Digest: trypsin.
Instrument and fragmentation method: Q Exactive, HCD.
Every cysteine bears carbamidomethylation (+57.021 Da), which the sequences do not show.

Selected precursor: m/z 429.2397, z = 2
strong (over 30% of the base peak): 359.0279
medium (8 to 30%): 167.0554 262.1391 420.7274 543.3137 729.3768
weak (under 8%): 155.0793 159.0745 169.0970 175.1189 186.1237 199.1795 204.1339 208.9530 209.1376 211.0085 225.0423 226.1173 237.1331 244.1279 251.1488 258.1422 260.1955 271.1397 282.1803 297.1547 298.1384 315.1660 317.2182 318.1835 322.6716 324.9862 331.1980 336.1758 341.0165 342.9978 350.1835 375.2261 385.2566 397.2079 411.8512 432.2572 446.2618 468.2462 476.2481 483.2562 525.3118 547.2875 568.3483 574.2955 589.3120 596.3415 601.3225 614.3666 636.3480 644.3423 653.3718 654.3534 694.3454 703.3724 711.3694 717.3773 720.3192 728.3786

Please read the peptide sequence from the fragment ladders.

Precursor neutral mass is 856.465 Da (m/z 429.2397, charge state 2+).

y series, reading in from the C-terminus, initial value water plus a proton (19.018):
y2 262.1391: +243.1213 = a gap (could be D + K, or R + S, in either order)
y3 375.2261: +113.0870 = L/I
y4 446.2618: +71.0357 = A
y5 543.3137: +97.0519 = P
y? 729.3768: +186.0631 = a gap (could be W, or A + D, or E + G, in either order)
Last y ion to whole peptide (MH+): 128.10 = K

Beginning at a proton (1.007), read the b ions from the N-terminus:
b2 186.1237: +185.1164 = a gap (could be G + K, in either order)
b3 315.1660: +129.0423 = E
b5 483.2562: +168.0902 = a gap (could be A + P, in either order)
b6 596.3415: +113.0853 = L/I
b7 711.3694: +115.0279 = D
Last b ion to MH+ minus water: 128.09 = K

Joining the ladders at b 186.1237 and y 729.3768: 57.02 = G

This spectrum was matched to KGEPALDK, which has a computed mass of 856.465 Da. These steps cannot tell L from I.

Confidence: very high
Explained peaks: b2-NH3 (169.0970); b2 (186.1237); y2-H2O (244.1279); y2 (262.1391); int. PAL (282.1803); b3-H2O (297.1547); b3-NH3 (298.1384); b3 (315.1660); y3 (375.2261); int. PALD (397.2079); precursor-NH3^2 (420.7274); y4 (446.2618); b5 (483.2562); y5 (543.3137); a6 (568.3483); b6 (596.3415); y6-H2O (654.3534); b7-NH3 (694.3454); b7 (711.3694); y7 (729.3768)